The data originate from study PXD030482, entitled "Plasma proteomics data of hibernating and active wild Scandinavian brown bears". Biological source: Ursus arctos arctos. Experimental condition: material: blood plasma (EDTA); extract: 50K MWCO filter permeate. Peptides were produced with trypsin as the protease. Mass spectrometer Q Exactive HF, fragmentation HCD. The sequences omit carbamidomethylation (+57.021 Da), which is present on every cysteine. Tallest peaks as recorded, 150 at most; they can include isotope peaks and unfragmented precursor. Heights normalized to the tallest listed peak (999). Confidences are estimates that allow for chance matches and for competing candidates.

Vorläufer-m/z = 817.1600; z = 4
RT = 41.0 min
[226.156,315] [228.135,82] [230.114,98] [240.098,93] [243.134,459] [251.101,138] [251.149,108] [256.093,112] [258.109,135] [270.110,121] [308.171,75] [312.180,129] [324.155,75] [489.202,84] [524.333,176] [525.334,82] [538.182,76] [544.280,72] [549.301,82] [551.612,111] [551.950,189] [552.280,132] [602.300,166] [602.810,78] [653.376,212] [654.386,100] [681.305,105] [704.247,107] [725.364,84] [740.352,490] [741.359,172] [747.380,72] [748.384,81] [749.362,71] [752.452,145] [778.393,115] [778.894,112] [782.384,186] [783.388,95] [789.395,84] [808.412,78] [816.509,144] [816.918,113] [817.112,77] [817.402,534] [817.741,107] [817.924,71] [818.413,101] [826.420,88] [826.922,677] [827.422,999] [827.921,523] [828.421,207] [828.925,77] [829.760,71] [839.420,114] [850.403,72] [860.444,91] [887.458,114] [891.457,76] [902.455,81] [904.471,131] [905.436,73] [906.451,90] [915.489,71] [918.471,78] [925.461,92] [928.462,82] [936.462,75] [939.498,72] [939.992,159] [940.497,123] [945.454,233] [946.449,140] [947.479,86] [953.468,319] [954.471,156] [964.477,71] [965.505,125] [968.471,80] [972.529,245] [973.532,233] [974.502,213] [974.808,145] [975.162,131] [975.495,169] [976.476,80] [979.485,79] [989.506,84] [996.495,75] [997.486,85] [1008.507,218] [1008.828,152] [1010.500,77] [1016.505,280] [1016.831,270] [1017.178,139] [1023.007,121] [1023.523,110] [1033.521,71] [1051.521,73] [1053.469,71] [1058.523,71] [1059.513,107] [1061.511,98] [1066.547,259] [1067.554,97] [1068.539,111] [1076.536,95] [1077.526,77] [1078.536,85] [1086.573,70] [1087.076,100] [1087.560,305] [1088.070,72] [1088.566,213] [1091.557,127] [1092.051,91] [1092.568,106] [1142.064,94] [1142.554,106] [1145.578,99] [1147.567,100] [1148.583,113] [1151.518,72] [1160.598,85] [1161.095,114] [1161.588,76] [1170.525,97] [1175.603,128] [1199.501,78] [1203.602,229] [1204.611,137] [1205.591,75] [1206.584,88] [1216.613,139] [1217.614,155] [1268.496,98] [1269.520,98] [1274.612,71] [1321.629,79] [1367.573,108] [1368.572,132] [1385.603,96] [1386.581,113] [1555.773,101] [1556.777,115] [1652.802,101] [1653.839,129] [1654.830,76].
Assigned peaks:
  312.180 y2
  740.352 y6
  839.420 y7
  953.468 y8
  1066.547 y9
  1203.602 y10
  602.300 y10++
  887.458 y15++
  965.505 y17++
  1023.007 y18++
  1160.598 y20++
  974.502 y25+++
  243.134 b2
  945.454 b8
  925.461 b16++
  928.462 y16-NH3++
  1078.536 y19-NH3++
  1091.557 b19-NH3++
  816.918 p++++
  741.359 y6 isotope
  946.449 b8 isotope
  954.471 y8 isotope
  1067.554 y9 isotope
  1092.051 b19-NH3++ isotope
  1161.095 y20++ isotope
  1161.588 y20++ 2nd isotope
  1204.611 y10 isotope
Peptide: LETPDFELFKDGVTQELVHLNVPAMEHR with an M+1 precursor
Confidence: leaning, 75%
Next best: none found
Observed mass: 3264.611 Da (M+1 peak)